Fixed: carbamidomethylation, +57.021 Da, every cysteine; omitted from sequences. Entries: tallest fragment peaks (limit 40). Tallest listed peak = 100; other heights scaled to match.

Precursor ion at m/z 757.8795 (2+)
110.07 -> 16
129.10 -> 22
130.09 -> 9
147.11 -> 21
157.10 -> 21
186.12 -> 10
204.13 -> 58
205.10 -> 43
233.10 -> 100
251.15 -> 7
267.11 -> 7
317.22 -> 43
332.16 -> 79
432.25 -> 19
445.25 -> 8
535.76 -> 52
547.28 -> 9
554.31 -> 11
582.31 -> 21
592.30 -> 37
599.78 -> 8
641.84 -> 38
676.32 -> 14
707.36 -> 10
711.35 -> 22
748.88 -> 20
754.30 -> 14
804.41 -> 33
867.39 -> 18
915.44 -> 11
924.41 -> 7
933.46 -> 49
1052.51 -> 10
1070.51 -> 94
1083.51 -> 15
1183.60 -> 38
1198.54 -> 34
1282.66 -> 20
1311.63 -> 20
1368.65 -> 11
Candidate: TMVIHEKEDDLGK (firm)
Mods: none; Molecular formula: C64H107N17O23S; Precursor mass error: -0.1 ppm; Explained intensity: 94%; Protein: Superoxide dismutase [Cu-Zn] (sod1, O73872); Order taken from the database: none
Assigned peaks:
b2 233.10
y9 1070.51
b3 332.16
y2 204.13
y9^2 535.76
y8 933.46
y3 317.22
a2 205.10
y10 1183.60
y11^2 641.84
y10^2 592.30
b10 1198.54
y7 804.41
b6 711.35
y1-H2O 129.10
y1 147.11
b5 582.31
p-H2O^2 748.88
b11 1311.63
y11 1282.66
y4 432.25
Imm-H 110.07
b9 1083.51
y6 676.32
y8-H2O 915.44
b12 1368.65
a5 554.31
y12^2 707.36
y9-H2O 1052.51
y2-H2O 186.12
y1-NH3 130.09
y5 547.28
b10^2 599.78
b4 445.25
internal HE 267.11
internal IH 251.15

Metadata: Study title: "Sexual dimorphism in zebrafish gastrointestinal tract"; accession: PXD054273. The sample was taken from Danio rerio. The protease used was trypsin. Tandem mass spectra were obtained on Q Exactive HF by means of HCD fragmentation.